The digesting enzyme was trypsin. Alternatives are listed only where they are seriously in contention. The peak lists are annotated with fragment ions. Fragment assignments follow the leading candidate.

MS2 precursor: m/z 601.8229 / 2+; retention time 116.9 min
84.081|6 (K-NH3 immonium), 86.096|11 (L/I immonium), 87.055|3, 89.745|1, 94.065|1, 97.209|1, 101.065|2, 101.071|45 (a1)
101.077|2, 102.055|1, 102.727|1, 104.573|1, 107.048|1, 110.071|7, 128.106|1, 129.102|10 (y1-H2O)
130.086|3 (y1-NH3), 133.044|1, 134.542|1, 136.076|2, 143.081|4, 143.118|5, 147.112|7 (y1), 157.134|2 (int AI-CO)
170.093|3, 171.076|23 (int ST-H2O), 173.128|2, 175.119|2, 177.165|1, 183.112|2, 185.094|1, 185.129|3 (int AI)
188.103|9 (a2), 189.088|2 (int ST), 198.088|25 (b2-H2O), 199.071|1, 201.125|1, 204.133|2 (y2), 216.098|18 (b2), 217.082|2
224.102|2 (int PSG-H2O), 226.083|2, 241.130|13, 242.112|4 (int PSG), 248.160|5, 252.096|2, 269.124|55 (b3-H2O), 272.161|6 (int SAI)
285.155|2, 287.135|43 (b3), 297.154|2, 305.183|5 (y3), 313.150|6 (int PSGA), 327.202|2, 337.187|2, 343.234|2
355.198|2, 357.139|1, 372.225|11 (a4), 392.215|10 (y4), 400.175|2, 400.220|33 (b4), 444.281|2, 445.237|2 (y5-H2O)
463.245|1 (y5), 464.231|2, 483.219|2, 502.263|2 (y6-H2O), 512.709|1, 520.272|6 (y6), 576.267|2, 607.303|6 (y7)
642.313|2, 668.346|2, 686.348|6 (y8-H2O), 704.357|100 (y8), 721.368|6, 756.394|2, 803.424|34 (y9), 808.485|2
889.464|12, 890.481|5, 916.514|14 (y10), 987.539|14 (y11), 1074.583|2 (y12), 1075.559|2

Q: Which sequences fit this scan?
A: [+57.0215]-ASAIVPSGASTGK
Est. probability: 90%
Other contenders: none close

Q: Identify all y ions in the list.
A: y1, y2, y3, y4, y5, y6, y7, y8, y9, y10, y11 and y12.

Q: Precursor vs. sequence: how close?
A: Error in ppm: +0.8 (calculated m/z 601.8224).